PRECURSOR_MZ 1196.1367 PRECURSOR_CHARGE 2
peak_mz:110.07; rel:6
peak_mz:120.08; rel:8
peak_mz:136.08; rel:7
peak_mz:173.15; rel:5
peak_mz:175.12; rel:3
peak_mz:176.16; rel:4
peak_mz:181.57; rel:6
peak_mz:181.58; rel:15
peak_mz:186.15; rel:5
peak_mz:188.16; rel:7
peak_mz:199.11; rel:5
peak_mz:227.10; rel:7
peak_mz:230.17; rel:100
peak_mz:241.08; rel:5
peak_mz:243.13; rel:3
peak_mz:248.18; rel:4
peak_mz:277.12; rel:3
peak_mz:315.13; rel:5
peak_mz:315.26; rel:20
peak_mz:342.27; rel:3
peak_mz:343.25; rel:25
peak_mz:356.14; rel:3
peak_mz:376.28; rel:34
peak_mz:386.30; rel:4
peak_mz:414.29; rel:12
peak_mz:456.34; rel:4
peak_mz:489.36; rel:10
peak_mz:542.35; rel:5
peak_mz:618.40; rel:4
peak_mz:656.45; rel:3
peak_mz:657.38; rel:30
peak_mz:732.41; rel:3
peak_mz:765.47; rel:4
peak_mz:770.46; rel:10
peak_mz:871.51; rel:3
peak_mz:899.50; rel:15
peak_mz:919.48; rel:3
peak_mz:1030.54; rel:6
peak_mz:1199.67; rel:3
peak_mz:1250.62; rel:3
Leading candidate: (+229.16)-IAQDLEMYGVNYFEIK(+229.16) [99%]
Calculated monoisotopic mass: 2390.2598 Da; Error: -0.4 ppm; Matched intensity: 77%; Bond coverage: 12 of 15; Protein match: Radixin (Rdx, P26043); Residues: 194-209; Order not fixed by the main ion series: Y8-G9, V10-Y12
Interpreted peaks: 120.08 = immonium F | 136.08 = immonium Y | 230.17 = cleaved tag | 243.13 = int(LE) | 277.12 = int(FE) | 315.13 = int(AQD) | 315.26 = a1 | 343.25 = b1 | 376.28 = y1 | 386.30 = a2 | 414.29 = b2 | 489.36 = y2 | 542.35 = b3 | 618.40 = y3 | 657.38 = b4 | 765.47 = y4 | 770.46 = b5 | 871.51 = a6 | 899.50 = b6 | 1030.54 = b7 | 1250.62 = b9

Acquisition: Sample organism: Mus musculus. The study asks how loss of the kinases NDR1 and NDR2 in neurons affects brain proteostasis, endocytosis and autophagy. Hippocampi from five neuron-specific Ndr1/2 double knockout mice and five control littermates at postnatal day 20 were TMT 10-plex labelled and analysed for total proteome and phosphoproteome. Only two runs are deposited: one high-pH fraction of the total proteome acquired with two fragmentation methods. Recorded for this sample: strain: C57BL/6J background; material: hippocampus; time: postnatal day 20; extract: total proteome (phospho-enrichment flow-through), high-pH reversed-phase fraction; tmt mix: 5 control and 5 Ndr1/2 double knockout hippocampi; fraction: high-pH fraction 4. Digestion was done with trypsin. Fragment spectra were generated by HCD and measured on Orbitrap Eclipse.